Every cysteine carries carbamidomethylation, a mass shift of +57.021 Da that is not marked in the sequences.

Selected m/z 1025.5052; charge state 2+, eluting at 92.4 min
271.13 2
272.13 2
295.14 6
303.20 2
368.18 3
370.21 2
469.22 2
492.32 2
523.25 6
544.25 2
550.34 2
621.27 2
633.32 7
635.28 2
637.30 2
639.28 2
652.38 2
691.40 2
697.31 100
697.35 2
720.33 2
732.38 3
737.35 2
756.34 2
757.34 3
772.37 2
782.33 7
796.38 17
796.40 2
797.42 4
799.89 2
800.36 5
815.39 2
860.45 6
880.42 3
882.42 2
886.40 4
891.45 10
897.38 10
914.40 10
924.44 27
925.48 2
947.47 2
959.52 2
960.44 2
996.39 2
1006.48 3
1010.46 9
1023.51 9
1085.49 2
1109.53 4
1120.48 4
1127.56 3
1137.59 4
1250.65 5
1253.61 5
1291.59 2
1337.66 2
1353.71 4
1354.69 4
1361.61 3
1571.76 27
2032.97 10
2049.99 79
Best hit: FFIDNYNIVQVPMM[Oxidation]FR
Reliability: high, 90%
Other contenders: FFIDNYNIVQVPM[Oxidation]MFR (very low, 5%)
Localization is not certain.
Modifications: oxidation on M14 | Formula: C96H140N22O24S2 | Precursor mass error: +5.2 ppm | Share of listed intensity explained: 69% | Cleavages seen: 10 of 15 | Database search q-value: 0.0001
Fragment annotation (top candidate): 469.22 y3, 697.31 y5, 796.38 y6, 924.44 y7, 1023.51 y8, 1250.65 y10, 295.14 b2, 523.25 b4, 637.30 b5, 800.36 b6, 914.40 b7, 633.32 y5-CH4SO, 732.38 y6-CH4SO, 860.45 y7-CH4SO, 1006.48 y8-NH3, 897.38 b7-NH3, 1010.46 b8-NH3, 1109.53 b9-NH3, 772.37 a6, 886.40 a7, 2049.99 p

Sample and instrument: Protease for the digest: trypsin. Acquisition instrument: timsTOF Pro.